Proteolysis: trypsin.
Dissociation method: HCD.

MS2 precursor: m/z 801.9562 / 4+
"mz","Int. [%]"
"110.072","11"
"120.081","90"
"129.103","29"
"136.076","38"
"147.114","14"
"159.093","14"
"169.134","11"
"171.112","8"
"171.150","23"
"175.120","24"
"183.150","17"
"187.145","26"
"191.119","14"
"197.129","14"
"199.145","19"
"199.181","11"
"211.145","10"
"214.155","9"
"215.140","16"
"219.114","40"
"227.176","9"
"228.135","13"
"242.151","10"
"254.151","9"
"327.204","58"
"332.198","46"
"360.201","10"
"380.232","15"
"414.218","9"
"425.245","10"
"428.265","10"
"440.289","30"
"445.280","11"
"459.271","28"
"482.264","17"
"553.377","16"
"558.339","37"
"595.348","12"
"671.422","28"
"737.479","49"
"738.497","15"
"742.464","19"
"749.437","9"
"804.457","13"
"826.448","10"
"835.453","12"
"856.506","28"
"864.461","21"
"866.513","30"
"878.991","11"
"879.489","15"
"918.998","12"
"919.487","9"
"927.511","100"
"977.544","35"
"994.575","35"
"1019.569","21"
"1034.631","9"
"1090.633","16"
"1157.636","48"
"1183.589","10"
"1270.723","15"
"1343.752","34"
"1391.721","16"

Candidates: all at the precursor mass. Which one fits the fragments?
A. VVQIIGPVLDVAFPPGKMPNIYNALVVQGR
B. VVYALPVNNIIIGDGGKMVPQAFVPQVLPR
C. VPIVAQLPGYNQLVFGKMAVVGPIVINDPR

Select A (VVQIIGPVLDVAFPPGKMPNIYNALVVQGR).

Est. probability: 0.99
Peak annotations: {"Imm-F": 120.081, "Imm-Y": 136.076, "int(PV-CO)": 169.134, "int(IG)": 171.112, "a2": 171.150, "y1": 175.120, "int(AF-CO)": 191.119, "int(PV)": 197.129, "b2": 199.145, "int(II-CO)": 199.181, "int(QI-CO)": 214.155, "int(AF)": 219.114, "int(II)": 227.176, "int(VQ)": 228.135, "int(QI)": 242.151, "int(GPV)": 254.151, "b3": 327.204, "y3": 360.201, "int(PPGK)": 380.232, "int(PGKM)": 414.218, "int(PVLD)": 425.245, "b4": 440.289, "y4": 459.271, "b5": 553.377, "y5": 558.339, "int(PVLDVA)": 595.348, "y6": 671.422, "y7": 742.464, "y8": 856.506, "y16^2": 878.991, "y16^2 isotope": 879.489, "y17-NH3^2": 918.998, "y17^2": 927.511, "y9": 1019.569, "b10": 1034.631, "y12": 1343.752}